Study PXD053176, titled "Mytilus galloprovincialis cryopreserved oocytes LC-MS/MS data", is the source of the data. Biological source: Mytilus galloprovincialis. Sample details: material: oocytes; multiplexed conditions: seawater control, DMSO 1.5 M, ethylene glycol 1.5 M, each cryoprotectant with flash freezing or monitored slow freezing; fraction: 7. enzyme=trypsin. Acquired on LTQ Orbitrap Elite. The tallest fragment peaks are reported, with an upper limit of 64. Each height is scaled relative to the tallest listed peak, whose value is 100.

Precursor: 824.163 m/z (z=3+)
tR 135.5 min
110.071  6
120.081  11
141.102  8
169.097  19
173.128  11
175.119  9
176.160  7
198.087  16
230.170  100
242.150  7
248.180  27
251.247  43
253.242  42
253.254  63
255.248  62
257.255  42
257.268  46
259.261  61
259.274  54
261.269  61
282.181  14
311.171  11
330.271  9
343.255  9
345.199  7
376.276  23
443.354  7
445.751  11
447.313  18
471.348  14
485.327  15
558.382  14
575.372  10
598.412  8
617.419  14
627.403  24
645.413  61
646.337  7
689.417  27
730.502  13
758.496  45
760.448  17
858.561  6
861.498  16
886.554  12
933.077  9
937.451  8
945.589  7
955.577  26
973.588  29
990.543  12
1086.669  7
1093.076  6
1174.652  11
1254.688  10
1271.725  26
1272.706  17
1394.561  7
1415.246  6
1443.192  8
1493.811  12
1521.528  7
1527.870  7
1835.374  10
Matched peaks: {"376.276": "y1 +K(tmt)", "447.313": "y2 +A", "575.372": "y3 +Q", "689.417": "y4 +N", "760.448": "y5 +A", "861.498": "y6 +T", "990.543": "y7 +E", "1174.652": "y9 +AL", "1271.725": "y10 +P", "471.348": "b2 +K(tmt)I", "558.382": "b3 +S", "645.413": "b4 +S", "758.496": "b5 +I", "886.554": "b6 +Q", "973.588": "b7 +S", "1086.669": "b8 +I", "1254.688": "y10-NH3", "627.403": "b4-H2O", "955.577": "b7-H2O", "330.271": "a1", "443.354": "a2", "617.419": "a4", "730.502": "a5", "858.561": "a6", "945.589": "a7", "282.181": "int(IPA)", "230.170": "whole tag"}
Best match: K(tmt)ISSIQSIIPALETANQAK(tmt) (99%)
Molecular formula: C104[13C]8H194N26[15N]2O33
Backbone bonds with an ion: 16 of 18
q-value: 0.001
Order not fixed by the main ion series: K1-I2, A11-L12